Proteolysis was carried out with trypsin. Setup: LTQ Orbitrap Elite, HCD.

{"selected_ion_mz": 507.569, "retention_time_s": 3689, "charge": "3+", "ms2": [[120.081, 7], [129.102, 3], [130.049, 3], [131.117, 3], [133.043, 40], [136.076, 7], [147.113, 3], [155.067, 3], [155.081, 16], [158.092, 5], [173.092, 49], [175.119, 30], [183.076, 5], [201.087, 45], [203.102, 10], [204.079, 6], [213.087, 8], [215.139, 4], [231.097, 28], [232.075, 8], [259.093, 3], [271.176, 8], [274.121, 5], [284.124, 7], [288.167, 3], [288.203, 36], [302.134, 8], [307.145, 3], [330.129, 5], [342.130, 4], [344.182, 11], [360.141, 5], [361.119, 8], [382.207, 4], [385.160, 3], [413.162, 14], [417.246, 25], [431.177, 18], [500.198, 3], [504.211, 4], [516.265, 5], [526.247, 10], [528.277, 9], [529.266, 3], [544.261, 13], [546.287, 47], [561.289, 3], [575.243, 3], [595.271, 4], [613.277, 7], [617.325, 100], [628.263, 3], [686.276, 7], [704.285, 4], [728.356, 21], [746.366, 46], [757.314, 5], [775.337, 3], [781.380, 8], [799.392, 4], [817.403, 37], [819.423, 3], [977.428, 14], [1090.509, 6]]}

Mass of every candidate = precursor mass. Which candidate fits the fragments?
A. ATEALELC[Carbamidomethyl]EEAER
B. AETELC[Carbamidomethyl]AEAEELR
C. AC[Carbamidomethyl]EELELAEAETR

B, which is AETELC[Carbamidomethyl]AEAEELR. A count of matched b and y ions gives 3 for A, 15 for B and 4 for C.

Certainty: 0.98
Fragment assignments: 617.325 -> y5, 173.092 -> a2, 546.287 -> y4, 746.366 -> y6, 201.087 -> b2, 133.043 -> immonium C(cam), 817.403 -> y7, 288.203 -> y2, 175.119 -> y1, 231.097 -> internal ET, 417.246 -> y3, 728.356 -> y6-H2O, 431.177 -> b4, 977.428 -> y8, 413.162 -> b4-H2O, 544.261 -> b5, 344.182 -> internal TEL, 203.102 -> internal ET-CO, 526.247 -> b5-H2O, 528.277 -> y4-H2O, 232.075 -> internal C[Carbamidomethyl]A, 361.119 -> internal C[Carbamidomethyl]AE, 271.176 -> y2-NH3, 302.134 -> b3, 213.087 -> internal ET-H2O, 284.124 -> b3-H2O, 686.276 -> b6-H2O, 204.079 -> internal C[Carbamidomethyl]A-CO, 1090.509 -> y9, 757.314 -> b7-H2O, 274.121 -> internal LC[Carbamidomethyl], 158.092 -> y1-NH3, 516.265 -> a5, 183.076 -> b2-H2O, 330.129 -> internal EAE, 360.141 -> internal ETE, 342.130 -> internal ETE-H2O, 799.392 -> y7-H2O, 704.285 -> b6, 504.211 -> internal TELC[Carbamidomethyl], 529.266 -> y4-NH3, 259.093 -> internal EE, 775.337 -> b7